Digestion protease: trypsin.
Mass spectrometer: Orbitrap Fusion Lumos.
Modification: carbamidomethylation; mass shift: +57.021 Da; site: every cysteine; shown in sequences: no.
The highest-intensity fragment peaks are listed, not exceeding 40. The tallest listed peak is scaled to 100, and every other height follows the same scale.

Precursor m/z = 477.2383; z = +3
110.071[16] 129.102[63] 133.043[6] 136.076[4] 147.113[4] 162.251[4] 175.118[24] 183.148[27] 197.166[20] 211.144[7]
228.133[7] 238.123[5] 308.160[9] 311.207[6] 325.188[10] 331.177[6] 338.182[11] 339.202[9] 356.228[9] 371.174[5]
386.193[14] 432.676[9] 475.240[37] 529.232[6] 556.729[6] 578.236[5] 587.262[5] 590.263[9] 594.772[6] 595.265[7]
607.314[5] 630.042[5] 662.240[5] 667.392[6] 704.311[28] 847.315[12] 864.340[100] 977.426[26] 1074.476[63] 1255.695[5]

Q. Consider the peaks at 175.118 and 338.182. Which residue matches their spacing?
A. That is a gap of 163.064, so it matches tyrosine (Y) (residue mass 163.063).

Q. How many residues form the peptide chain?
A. 11 residues.

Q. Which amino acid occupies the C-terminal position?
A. That is arginine (R).

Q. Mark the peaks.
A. 110.071 immonium H; 133.043 immonium C(cam); 136.076 immonium Y; 175.118 y1; 183.148 int(PI-28); 211.144 int(PI); 228.133 int(IN); 238.123 y3^2+; 325.188 int(INP); 338.182 y2; 339.202 b3-17; 356.228 b3; 371.174 int(PIC); 432.676 y6^2+; 475.240 y3; 529.232 y8-17^2+; 590.263 y4; 704.311 y5; 847.315 y6-17; 864.340 y6; 977.426 y7; 1074.476 y8

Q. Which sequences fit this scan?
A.
1. KINPICNDHYR (confidence 99%)

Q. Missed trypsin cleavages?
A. Yes, 1; the enzyme did not cut after K1.

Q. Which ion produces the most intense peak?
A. The peak at m/z 864.340 is the ion y6, which here means the last 6 residues (CNDHYR), charge 1+.

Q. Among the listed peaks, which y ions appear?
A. y1, y2, y3, y4, y5, y6, y7 and y8.